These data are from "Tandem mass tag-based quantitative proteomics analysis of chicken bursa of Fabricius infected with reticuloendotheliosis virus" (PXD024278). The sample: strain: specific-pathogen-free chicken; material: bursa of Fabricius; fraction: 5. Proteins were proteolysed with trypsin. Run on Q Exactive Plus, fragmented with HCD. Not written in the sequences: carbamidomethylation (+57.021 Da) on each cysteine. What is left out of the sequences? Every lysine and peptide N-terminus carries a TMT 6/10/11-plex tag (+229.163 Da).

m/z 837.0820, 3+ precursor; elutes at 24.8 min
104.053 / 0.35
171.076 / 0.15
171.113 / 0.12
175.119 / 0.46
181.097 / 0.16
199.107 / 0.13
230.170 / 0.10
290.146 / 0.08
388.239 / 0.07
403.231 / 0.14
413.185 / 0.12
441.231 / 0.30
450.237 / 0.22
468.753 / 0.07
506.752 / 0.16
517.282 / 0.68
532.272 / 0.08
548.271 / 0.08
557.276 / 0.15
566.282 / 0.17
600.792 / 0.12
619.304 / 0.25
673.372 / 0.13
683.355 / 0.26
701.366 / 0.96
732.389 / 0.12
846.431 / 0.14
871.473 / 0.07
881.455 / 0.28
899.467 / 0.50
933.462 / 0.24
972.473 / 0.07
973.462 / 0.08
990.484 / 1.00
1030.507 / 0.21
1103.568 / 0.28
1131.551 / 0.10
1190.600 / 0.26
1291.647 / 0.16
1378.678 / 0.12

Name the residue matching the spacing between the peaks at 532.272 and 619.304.
The gap amounts to 87.032; the matching residue is serine (S) at residue mass 87.032.

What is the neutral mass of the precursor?
(m/z − 1.00728) × 3 = 2508.224 Da.

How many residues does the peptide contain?
Length: 22 residues.

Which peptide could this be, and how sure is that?
1) SAEPSPTMTSTSLGSNLSELDR (99%)

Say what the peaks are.
- 104.053: immonium M
- 171.113: int. LG
- 175.119: y1
- 181.097: int. PT-H2O
- 199.107: int. PT
- 230.170: tag ion
- 290.146: y2
- 388.239: b2
- 403.231: y3
- 517.282: b3
- 532.272: y4
- 619.304: y5
- 673.372: a5
- 683.355: b5-H2O
- 701.366: b5
- 732.389: y6
- 846.431: y7
- 871.473: a7
- 881.455: b7-H2O
- 899.467: b7
- 933.462: y8
- 972.473: y9-H2O
- 973.462: y9-NH3
- 990.484: y9
- 1030.507: b8
- 1103.568: y10
- 1131.551: b9
- 1190.600: y11
- 1291.647: y12
- 1378.678: y13

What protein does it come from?
Paxillin (PXN, P49024), residues 126 to 147.

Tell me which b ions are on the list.
b2, b3, b5, b7, b8 and b9.